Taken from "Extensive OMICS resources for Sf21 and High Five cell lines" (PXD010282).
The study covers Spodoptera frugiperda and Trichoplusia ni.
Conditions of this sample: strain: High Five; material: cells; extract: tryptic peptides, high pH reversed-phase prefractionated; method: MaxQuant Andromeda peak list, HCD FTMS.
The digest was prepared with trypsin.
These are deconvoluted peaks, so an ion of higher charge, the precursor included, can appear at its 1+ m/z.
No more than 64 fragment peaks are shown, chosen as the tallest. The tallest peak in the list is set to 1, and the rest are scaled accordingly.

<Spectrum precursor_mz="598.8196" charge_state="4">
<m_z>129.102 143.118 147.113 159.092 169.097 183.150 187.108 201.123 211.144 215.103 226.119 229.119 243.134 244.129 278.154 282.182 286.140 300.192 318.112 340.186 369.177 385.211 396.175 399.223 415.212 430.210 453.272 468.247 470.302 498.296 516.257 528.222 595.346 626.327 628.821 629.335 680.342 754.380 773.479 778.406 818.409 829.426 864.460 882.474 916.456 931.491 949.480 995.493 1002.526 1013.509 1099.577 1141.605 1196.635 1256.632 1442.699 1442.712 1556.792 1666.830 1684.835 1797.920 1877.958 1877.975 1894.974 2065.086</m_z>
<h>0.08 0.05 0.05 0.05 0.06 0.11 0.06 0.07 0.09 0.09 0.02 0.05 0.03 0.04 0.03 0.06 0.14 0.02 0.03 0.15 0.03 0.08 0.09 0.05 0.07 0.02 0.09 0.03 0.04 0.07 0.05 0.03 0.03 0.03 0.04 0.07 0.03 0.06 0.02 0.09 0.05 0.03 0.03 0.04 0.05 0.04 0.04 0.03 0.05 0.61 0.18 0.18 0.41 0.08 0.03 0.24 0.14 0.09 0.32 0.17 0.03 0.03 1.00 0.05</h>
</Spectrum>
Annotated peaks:
147.113 → y1
278.154 → y2
415.212 → y3
516.257 → y4
829.426 → y7
916.456 → y8
1013.509 → y9
1141.605 → y10
1256.632 → y11
628.821 → y11(2+)
1442.712 → y12
778.406 → y13(2+)
1684.835 → y14
1797.920 → y15
1894.974 → y16
2065.086 → y18
215.103 → b2
385.211 → b4
498.296 → b5
595.346 → b6
882.474 → b16(2+)
129.102 → y1-H2O
995.493 → y9-H2O
1666.830 → y14-H2O
1877.958 → y16-NH3
187.108 → a2
300.192 → a3
1196.635 → prec(2+)
183.150 → IP-CO internal
201.123 → DL-CO internal
211.144 → IP internal
229.119 → DL internal
243.134 → LE internal
244.129 → DK internal
286.140 → DLG internal
340.186 → PLE internal
399.223 → DLGI internal
430.210 → WDK internal
453.272 → IPLE internal
754.380 → PLELWD internal
159.092 → immonium W
Best match: VDLGIPLELWDKPSAEITHMK
Match probability: 99%
Calculated monoisotopic mass: 2391.2508 Da | Error: -0.6 ppm | Bonds covered: 18 of 20 | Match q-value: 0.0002 | Precursor neutral mass: 2391.249 Da